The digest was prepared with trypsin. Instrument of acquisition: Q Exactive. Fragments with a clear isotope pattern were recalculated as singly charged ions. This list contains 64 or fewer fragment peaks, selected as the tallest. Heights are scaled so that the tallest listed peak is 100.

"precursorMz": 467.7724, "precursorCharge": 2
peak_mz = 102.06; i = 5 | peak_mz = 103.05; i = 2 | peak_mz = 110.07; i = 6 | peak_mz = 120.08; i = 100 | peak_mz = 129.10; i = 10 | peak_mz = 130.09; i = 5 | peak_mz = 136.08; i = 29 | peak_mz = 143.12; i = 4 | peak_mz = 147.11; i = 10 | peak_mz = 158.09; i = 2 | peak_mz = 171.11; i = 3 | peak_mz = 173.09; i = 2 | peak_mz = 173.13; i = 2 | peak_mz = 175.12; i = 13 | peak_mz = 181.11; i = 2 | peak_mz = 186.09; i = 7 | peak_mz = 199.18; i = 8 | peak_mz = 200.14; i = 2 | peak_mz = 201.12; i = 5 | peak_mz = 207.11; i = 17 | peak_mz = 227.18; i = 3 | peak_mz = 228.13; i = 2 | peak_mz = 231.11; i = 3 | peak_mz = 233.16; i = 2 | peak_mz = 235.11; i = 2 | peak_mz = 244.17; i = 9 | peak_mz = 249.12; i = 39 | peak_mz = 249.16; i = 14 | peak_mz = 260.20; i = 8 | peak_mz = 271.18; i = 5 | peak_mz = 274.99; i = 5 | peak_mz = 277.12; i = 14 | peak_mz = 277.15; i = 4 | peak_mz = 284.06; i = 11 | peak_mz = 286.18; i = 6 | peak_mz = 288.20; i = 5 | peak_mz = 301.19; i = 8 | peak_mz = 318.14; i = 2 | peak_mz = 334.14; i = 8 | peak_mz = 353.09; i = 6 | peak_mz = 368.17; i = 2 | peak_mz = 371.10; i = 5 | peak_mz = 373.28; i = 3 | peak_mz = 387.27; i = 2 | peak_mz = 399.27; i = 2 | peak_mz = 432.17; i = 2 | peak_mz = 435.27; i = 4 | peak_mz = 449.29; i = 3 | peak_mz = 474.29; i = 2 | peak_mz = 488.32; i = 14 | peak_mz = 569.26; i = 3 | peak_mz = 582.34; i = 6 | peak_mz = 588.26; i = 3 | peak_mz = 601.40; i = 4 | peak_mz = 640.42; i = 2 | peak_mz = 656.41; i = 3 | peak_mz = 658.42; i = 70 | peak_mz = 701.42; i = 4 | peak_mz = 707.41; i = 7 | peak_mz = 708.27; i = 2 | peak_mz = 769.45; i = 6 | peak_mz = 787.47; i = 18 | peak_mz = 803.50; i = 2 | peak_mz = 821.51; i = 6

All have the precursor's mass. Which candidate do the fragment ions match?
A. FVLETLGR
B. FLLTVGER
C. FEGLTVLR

FEGLTVLR, option C. Matching b and y ions: 2 for A, 2 for B and 9 for C.

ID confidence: near certain, 99%
Ions assigned: 102.06 (E immonium), 120.08 (F immonium), 143.12 (GL-CO internal), 158.09 (y1-NH3), 171.11 (GL internal), 173.13 (TV-CO internal), 175.12 (y1), 201.12 (TV internal), 249.12 (a2), 271.18 (y2-NH3), 277.12 (b2), 288.20 (y2), 334.14 (b3), 387.27 (y3), 488.32 (y4), 601.40 (y5), 640.42 (y6-H2O), 658.42 (y6), 769.45 (y7-H2O), 787.47 (y7)